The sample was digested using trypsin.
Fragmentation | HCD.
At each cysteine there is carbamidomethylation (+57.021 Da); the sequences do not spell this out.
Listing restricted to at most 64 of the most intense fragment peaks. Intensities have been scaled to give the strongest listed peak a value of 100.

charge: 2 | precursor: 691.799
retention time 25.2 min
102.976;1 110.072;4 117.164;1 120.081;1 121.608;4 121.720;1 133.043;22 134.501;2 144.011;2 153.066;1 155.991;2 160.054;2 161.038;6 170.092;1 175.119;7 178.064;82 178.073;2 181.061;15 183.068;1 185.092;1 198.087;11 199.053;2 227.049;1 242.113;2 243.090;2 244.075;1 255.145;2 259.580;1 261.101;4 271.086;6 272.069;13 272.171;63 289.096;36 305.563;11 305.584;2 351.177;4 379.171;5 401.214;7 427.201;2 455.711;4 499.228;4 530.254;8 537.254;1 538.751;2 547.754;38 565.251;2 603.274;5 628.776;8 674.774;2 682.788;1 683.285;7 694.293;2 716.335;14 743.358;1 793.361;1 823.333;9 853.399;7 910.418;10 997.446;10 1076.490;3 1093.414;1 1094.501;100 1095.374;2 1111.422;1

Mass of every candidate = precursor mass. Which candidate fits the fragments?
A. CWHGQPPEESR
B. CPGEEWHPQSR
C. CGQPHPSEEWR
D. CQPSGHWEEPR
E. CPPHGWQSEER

Chosen: D (CQPSGHWEEPR). In terms of matched b and y ions, the counts are 1 for A, 1 for B, 1 for C, 15 for D and 1 for E.

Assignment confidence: confident
Fragment matches: y1 at 175.119, y2 at 272.171, y3 at 401.214, y4 at 530.254, y5 at 716.335, y6 at 853.399, y6^2+ at 427.201, y7 at 910.418, y7^2+ at 455.711, y8 at 997.446, y8^2+ at 499.228, y9 at 1094.501, y9^2+ at 547.754, b2 at 289.096, b9 at 1111.422, y2-17 at 255.145, y9-18 at 1076.490, y9-18^2+ at 538.751, y10-17^2+ at 603.274, b2-18 at 271.086, b2-17 at 272.069, b9-18 at 1093.414, a1 at 133.043, a2 at 261.101, parent-18^2+ at 682.788, parent-17^2+ at 683.285, internal PS at 185.092, internal PSG at 242.113, internal PSGH at 379.171, internal PSGHW at 565.251, internal PSGHWE at 694.293, immonium H at 110.072